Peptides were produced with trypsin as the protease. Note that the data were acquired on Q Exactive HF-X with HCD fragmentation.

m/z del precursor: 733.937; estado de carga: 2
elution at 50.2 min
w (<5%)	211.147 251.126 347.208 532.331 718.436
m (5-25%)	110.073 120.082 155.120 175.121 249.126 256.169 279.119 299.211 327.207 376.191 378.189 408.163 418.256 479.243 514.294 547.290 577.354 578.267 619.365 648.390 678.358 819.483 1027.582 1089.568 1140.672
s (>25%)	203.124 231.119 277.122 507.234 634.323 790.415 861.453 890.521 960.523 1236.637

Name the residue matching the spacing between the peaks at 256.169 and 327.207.
Observed 71.038, residue mass 71.037, matched to alanine (A).

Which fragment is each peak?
{"y1 +R": 175.121, "y4 +PFI": 532.331, "y5 +S": 619.365, "y6 +V": 718.436, "y7 +T": 819.483, "y8 +A": 890.521, "y9 +H": 1027.582, "y9²⁺": 514.294, "y10 +L": 1140.672, "b3 +AAL": 256.169, "b4 +A": 327.207, "b6 +LH": 577.354, "b7 +A": 648.390, "a4": 299.211, "imm. H": 110.073, "imm. F": 120.082}

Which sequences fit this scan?
#1 AALALHATVSPFIR	99%
Probable second peptide in the scan: VMFEVAGVSEATAR [z=2] - b2 231.119, y3 347.208, b3 378.189, b4 507.234, y5 547.290, y6 634.323, y8 790.415, y9 861.453, y10 960.523, y11 1089.568, y12 1236.637